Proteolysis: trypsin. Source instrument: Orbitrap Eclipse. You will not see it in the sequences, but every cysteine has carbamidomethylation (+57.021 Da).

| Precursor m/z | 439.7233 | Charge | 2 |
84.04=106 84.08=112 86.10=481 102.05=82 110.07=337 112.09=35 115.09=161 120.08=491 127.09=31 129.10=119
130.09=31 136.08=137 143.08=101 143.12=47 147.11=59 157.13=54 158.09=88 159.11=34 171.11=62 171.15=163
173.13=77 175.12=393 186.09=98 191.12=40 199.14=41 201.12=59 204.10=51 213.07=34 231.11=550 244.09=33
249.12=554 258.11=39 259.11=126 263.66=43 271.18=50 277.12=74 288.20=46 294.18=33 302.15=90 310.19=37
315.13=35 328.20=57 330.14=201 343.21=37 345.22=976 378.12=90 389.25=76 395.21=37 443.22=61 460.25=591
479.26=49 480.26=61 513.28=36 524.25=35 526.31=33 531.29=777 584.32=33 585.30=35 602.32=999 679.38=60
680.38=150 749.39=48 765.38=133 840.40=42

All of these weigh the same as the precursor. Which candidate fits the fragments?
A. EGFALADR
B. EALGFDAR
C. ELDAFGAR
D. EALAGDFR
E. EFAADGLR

The answer is E. b and y ions with a match: 2 for A, 2 for B, 2 for C, 2 for D and 8 for E.

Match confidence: confident, 99%
Labelled peaks: imm(E-H2O) 84.04 | imm(L/I) 86.10 | a1 102.05 | imm(R-NH3) 112.09 | internal AA-CO 115.09 | imm(F) 120.08 | internal AA 143.08 | internal GL-CO 143.12 | y1-NH3 158.09 | internal GL 171.11 | y1 175.12 | internal ADG 244.09 | a2 249.12 | internal AAD 258.11 | b2-H2O 259.11 | y2-NH3 271.18 | b2 277.12 | y2 288.20 | internal AADG 315.13 | y3-NH3 328.20 | b3-H2O 330.14 | y3 345.22 | y4-NH3 443.22 | y4 460.25 | y5-H2O 513.28 | y5 531.29 | y6-H2O 584.32 | y6-NH3 585.30 | y6 602.32 | y7 749.39